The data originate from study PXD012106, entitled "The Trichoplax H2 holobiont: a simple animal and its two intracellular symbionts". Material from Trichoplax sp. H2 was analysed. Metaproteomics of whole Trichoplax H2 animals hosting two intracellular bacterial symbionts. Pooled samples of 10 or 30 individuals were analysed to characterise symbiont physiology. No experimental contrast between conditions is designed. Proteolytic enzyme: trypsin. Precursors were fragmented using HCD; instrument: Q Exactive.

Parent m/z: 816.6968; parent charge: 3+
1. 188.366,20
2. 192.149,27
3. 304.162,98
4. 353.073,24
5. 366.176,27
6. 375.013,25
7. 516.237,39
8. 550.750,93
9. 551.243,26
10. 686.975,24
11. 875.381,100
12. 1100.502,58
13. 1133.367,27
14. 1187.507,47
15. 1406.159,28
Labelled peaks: 304.16 = y2, 516.24 = y4, 875.38 = y8, 1100.50 = y11, 550.75 = y11++, 1187.51 = y12
Potential peptides:
  LC(cam)AQEM(ox)IQGDVSPGASASNPDER, 0.60
  something unlisted, 0.40